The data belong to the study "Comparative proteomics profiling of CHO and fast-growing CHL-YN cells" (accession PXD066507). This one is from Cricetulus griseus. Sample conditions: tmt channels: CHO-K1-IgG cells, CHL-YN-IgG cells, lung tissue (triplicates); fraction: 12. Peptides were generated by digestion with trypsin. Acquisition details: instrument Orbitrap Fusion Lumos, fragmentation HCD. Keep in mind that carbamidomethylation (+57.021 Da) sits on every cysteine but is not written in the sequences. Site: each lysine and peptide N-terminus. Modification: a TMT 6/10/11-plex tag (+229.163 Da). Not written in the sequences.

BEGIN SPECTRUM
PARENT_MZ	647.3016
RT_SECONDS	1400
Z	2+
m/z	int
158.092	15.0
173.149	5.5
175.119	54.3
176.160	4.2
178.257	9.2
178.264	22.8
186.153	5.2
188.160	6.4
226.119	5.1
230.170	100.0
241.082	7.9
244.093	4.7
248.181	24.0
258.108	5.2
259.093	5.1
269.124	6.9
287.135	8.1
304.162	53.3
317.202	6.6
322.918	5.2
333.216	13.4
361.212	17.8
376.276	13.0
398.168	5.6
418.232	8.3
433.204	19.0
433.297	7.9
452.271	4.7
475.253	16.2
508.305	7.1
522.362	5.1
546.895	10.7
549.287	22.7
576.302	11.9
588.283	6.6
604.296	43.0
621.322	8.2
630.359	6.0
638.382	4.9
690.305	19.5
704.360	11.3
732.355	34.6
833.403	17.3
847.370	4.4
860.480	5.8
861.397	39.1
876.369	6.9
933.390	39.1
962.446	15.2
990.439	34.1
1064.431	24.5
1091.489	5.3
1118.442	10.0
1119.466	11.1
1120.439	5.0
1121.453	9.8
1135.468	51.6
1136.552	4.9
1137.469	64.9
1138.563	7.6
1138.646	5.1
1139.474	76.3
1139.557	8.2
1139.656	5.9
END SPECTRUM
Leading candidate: MGGEQEEER
ID confidence: high, 99%
Other candidates: none
Modifications: only the fixed ones
Precursor mass error: +1.3 ppm
Share of listed intensity explained: 53%
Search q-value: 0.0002
Protein: Nuclear migration protein nudC (Nudc, A0A061IEW1)
Organism: Cricetulus griseus
Residues the ladder does not order: none
Peak labels:
y1-NH3	158.092
y1	175.119
tag ion	230.170
internal GGE	244.093
y2-NH3	287.135
y2	304.162
a1	333.216
b1	361.212
b2	418.232
y3	433.204
b3	475.253
a4	576.302
b4	604.296
y5	690.305
a5	704.360
b5	732.355
a6	833.403
b6	861.397
y7	876.369
y8	933.390
a7	962.446
b7	990.439